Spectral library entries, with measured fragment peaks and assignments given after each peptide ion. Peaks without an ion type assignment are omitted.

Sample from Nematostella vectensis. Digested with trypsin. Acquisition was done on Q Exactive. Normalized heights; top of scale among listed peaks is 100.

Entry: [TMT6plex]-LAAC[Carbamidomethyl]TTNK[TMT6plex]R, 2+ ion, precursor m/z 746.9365
112.087 6 imm. R-NH3
175.118 34 y1
230.169 100 tag ion
315.258 33 a1
343.253 56 b1
386.295 6 a2
414.290 33 b2
485.327 17 b3
575.810 5 y8²⁺
629.390 6 y3-NH3
645.356 9 b4
659.879 10 b8²⁺
737.928 22 parent-H2O²⁺
848.510 9 y5
961.490 6 b7
991.515 6 y6-NH3
1008.540 16 y6
1062.548 5 y7-NH3
1079.578 28 y7
1133.591 11 y8-NH3
1150.616 66 y8
Assignment confidence: almost certain

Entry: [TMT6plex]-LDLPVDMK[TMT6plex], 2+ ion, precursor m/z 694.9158
183.149 3 int LP-CO
211.143 3 int LP
230.169 81 tag ion
312.154 5 int PVD
315.258 13 a1
343.253 18 b1
376.274 29 y1
458.280 100 b2
507.315 58 y2
543.368 10 a3
571.363 30 b3
622.342 13 y3
668.415 4 b4
685.907 5 parent-H2O²⁺
721.410 5 y4
767.484 6 b5
818.461 47 y5
882.510 32 b6
931.545 21 y6
1013.552 4 b7
1046.571 13 y7
Assignment confidence: almost certain

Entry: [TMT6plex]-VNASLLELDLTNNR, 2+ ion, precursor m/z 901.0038
112.087 6 imm. R-NH3
158.092 7 y1-NH3
175.118 32 y1
230.169 100 tag ion
301.243 20 a1
329.237 20 b1
443.279 15 b2
486.324 6 a3
514.318 8 b3
601.350 11 b4
617.335 38 y5
714.433 16 b5
827.518 9 b6
845.444 6 y7
956.556 14 b7
974.488 7 y8
1087.569 7 y9
1184.671 23 b9
1287.685 8 y11
1358.724 8 y12
1472.767 18 y13
Assignment confidence: almost certain

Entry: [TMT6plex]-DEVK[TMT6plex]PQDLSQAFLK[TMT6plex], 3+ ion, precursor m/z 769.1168
120.081 11 imm. F
230.169 89 tag ion
341.144 6 int PQD
345.196 21 b1
376.274 49 y1
446.243 6 a2
474.238 19 b2
489.358 26 y2
573.306 13 b3
636.426 26 y3
707.462 23 y4
835.524 6 y5
902.569 15 a4
922.554 16 y6
930.562 45 b4
1035.636 20 y7
1155.678 11 b6
1270.699 100 b7
1375.774 19 y10
1383.783 17 b8
1452.803 6 b9-H2O
1470.816 14 b9
1570.876 8 a10
1580.861 7 b10-H2O
1598.873 23 b10
1669.909 19 b11
1816.974 11 b12
Assignment confidence: almost certain

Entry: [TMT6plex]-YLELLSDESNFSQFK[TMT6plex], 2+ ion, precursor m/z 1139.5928
120.079 5 imm. F
230.167 100 tag ion
365.234 18 a1
376.271 39 y1
393.228 45 b1
478.316 6 a2
506.311 25 b2
523.337 25 y2
607.357 10 a3
634.367 4 y3-NH3
635.351 61 b3
651.394 10 y3
720.441 5 a4
738.425 18 y4
748.434 40 b4
861.517 21 b5
885.491 9 y5
948.546 5 b6
1063.574 14 b7
1086.564 7 y7
1192.617 6 b8
1215.605 10 y8
1330.631 5 y9
1393.679 4 b10
1417.661 12 y10
1530.743 6 y11
Assignment confidence: almost certain

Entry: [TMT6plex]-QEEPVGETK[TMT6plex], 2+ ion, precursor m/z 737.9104
230.169 100 tag ion
330.233 21 a1
358.227 38 b1
376.274 27 y1
430.257 4 y6²⁺
459.275 13 a2
477.322 38 y2
484.239 4 int PVGET
487.270 50 b2
588.316 24 a3
606.365 10 y3
616.311 79 b3
663.385 41 y4
713.366 12 b4
762.453 6 y5
784.435 8 a5
812.431 13 b5
859.505 97 y6
869.456 7 b6
988.547 20 y7
998.493 21 b7
1099.543 8 b8
1117.590 25 y8
Assignment confidence: almost certain